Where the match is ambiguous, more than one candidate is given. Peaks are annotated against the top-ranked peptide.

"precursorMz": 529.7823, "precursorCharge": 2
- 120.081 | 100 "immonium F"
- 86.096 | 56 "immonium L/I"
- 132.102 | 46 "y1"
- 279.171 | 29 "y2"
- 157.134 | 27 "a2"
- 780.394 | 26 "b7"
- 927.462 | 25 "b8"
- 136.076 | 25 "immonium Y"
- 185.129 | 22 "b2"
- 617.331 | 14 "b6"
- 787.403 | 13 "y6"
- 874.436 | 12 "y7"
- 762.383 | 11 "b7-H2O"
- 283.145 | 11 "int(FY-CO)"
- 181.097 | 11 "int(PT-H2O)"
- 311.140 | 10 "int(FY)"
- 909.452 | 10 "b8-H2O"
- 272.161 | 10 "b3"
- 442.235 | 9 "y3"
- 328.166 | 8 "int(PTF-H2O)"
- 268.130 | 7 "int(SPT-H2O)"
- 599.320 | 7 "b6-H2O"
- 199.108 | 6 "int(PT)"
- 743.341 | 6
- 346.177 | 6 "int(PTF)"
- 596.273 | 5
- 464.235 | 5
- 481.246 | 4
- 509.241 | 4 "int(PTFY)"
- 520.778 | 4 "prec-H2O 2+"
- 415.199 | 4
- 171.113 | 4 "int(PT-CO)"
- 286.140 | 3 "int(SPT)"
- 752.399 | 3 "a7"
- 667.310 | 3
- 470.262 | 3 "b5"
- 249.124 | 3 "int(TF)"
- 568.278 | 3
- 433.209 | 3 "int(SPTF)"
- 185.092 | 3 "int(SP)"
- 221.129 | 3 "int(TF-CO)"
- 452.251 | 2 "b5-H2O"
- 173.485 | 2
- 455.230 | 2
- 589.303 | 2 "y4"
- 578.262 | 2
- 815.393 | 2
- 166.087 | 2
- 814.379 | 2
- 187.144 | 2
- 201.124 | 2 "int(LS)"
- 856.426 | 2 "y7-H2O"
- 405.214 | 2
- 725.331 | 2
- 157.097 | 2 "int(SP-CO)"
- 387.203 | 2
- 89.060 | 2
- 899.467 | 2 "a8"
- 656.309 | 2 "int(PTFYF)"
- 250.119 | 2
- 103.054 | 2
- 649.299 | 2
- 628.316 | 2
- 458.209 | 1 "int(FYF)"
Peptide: ALSPTFYFL (99%)
Calculated mass: 1057.5484 Da; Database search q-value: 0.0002; Residues whose order the peaks leave open: A1-L2, P4-T5

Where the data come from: Taxon: Homo sapiens. Sample details: run type: fraction series; strain: SK-N-MC expressing HLA-A*02:01; material: cells; health: Ewing sarcoma; treatment: interferon gamma; dose: 100 IU/mL; time: 24 h; extract: HLA class I peptides (bb7.2 immunoprecipitation); fraction: 4. Peptides analyzed as is, no protease digest. Note that the data were acquired on Orbitrap Fusion with HCD fragmentation.